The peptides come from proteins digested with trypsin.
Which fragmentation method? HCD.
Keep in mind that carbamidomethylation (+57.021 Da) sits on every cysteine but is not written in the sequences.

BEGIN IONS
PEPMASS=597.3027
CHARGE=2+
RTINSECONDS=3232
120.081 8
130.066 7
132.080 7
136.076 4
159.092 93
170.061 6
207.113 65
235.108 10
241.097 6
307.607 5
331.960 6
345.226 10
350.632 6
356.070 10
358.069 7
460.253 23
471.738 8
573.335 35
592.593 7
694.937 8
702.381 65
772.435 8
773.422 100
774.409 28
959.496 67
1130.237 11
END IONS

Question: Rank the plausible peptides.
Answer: SFWAELN[Deamidated]VAR
Confidence: 99%
Also possible: n/a

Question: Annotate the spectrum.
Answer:
  120.08 imm(F)
  159.09 imm(W)
  207.11 a(2)
  235.11 b(2)
  345.23 y(3)
  460.25 y(4)
  471.74 y(8)-NH3++
  573.34 y(5)
  702.38 y(6)
  773.42 y(7)
  959.50 y(8)

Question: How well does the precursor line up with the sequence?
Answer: Calc. m/z 597.3011, error +2.7 ppm.

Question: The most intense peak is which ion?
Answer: The identity of the m/z 773.422 peak is y(7): the last 7 residues (AELNVAR), charge 1+.

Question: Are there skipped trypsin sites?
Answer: Missed cleavages: none.

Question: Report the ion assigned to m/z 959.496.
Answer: That peak, m/z 959.496, is y(8): the last 8 residues (WAELNVAR), charge 1+.